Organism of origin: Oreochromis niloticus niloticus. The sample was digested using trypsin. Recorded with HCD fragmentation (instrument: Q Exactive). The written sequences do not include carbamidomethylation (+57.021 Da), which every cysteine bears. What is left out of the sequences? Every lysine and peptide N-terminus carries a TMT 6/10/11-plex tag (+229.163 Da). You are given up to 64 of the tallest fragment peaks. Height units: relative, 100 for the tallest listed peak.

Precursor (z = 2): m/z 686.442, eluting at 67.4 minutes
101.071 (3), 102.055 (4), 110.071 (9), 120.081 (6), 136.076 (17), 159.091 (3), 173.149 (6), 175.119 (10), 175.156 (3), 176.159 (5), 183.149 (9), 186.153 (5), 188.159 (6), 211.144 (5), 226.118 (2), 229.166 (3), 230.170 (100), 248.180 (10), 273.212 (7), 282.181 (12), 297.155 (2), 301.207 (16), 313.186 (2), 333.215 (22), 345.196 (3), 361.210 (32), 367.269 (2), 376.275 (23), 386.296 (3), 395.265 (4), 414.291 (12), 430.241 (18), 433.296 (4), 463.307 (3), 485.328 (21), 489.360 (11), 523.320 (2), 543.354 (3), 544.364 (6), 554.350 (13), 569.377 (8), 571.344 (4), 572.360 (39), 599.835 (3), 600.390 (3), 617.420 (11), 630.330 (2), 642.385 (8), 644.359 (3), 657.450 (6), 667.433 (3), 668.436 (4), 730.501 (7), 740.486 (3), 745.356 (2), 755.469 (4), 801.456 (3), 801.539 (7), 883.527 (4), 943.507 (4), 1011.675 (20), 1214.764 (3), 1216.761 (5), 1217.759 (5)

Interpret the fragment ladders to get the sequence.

The precursor has m/z 686.442 and charge 2+, which gives a neutral mass of 1370.869 Da.

y series, read from the C-terminus, beginning at water plus a proton (19.018):
y1 376.275: +357.257 = K(+229.16)
y2 489.360: +113.085 = L/I
y3 617.420: +128.060 = Q
y4 730.501: +113.081 = L/I
y5 801.539: +71.038 = A
y7 1011.675: +210.136 = a gap that may be L/I + P (this step gives no order)
Taking the last y ion from MH+ leaves 360.20 = M with the terminal +229.16

b series from the N-terminal end, starting value H+ (1.007):
b1 361.210: +360.203 = M with the terminal +229.16
b3 571.344: +210.134 = a gap that may be L/I + P (this step gives no order)
b4 642.385: +71.041 = A
b5 755.469: +113.084 = L/I
b6 883.527: +128.058 = Q
Subtract the last b ion from the whole peptide (MH+, less water): 470.34 = a gap that may be K(+229.16) + L/I (this step gives no order)

The steps fix M[210.134]ALQLK, where a mass stands for residues that they leave open. L is written for L/I.

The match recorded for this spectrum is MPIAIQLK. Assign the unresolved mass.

PI weighs 210.137, for the gap of 210.134.
Total: 1370.873 Da calculated, 1370.869 Da from the precursor.

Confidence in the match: 99%
Ion assignments:
101.071  imm Q
230.170  cleaved tag
282.181  internal PIA
313.186  internal AIQ
333.215  a1
361.210  b1
376.275  y1
395.265  internal PIAI
489.360  y2
523.320  internal PIAIQ
543.354  a3
571.344  b3
600.390  y3-NH3
617.420  y3
642.385  b4
730.501  y4
755.469  b5
801.539  y5
883.527  b6
1011.675  y7